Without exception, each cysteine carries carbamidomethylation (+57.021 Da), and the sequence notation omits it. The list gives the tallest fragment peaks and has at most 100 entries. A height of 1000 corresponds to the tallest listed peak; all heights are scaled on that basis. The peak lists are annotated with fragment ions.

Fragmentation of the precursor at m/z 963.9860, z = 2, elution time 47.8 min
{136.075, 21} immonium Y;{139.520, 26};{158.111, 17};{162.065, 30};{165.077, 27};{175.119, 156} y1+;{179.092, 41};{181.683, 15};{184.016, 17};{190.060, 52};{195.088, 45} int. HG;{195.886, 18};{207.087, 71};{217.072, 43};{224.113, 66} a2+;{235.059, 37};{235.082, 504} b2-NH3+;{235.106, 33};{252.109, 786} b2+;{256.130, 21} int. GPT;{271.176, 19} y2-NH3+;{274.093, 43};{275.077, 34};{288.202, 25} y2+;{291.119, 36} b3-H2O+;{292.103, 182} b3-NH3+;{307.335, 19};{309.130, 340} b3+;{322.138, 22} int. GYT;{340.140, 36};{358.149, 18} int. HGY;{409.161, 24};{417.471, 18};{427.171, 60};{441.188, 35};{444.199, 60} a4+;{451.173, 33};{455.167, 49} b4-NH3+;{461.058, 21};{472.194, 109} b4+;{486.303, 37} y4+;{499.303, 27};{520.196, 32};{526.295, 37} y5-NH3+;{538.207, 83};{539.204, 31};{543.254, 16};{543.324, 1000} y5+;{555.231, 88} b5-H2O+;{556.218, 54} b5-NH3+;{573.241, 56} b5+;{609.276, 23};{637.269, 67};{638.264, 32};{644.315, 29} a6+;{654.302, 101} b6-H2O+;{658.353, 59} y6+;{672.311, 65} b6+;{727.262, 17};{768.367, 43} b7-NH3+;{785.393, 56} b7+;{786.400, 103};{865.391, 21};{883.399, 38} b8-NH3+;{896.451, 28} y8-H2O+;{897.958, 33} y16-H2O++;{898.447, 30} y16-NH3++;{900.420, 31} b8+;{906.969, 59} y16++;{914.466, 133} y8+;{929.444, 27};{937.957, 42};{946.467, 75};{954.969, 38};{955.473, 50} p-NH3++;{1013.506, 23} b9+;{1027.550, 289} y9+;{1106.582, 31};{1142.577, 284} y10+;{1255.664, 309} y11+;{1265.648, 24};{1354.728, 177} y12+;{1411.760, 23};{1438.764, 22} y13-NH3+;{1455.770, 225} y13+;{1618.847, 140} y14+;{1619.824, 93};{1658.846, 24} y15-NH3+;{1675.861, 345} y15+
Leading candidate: NHGYTVLDIQQDGPTIR 0.99
PTMs: none | Formula: C83H131N25O28 | Monoisotopic mass: 1925.9595 Da | Matched intensity: 80% | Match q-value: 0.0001 | Protein match: Putative sulfur carrier protein YedF (yedF, P0AA33) | Neutral mass: 1925.957 Da | Residues whose order the peaks leave open: P14-T15

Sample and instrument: Sampled organism(s): Escherichia coli. The digesting enzyme was trypsin. Instrument used: Q Exactive. Fragmentation used: HCD.